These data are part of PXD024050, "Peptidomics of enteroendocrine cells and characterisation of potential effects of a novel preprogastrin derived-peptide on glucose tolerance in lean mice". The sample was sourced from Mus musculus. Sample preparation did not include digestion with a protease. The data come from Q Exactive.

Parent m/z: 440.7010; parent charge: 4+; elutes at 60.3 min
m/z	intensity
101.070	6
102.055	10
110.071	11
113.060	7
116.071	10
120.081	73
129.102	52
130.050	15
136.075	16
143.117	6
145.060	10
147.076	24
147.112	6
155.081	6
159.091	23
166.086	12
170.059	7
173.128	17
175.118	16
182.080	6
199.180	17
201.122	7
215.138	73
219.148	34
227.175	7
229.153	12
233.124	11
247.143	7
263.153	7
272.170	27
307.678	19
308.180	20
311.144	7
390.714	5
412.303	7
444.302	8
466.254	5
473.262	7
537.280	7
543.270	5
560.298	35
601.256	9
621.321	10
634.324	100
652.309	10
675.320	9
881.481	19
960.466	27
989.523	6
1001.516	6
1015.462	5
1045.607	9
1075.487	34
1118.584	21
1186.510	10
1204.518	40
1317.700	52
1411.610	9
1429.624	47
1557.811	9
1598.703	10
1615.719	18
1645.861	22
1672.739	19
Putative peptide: SGWEREPNEDC[Carbamidomethyl]KPR
P(correct): 99%
Modified residues: carbamidomethylation on C11
Chemical formula: C72H110N24O26S
Calculated monoisotopic mass: 1758.7744 Da
Precursor error: +0.3 ppm
Backbone bonds with an ion: 8 of 13
Order taken from the database: E4-E6, P7-E9, C11-K12
Identified fragments: y11 (1429.624), y4 (560.298), y2 (272.170), immonium W (159.091), y13 (1672.739), y12 (1615.719), y1 (175.118), b2 (145.060), y12-NH3 (1598.703), immonium E (102.055), y5 (675.320), y4-NH3 (543.270), y8 (1015.462)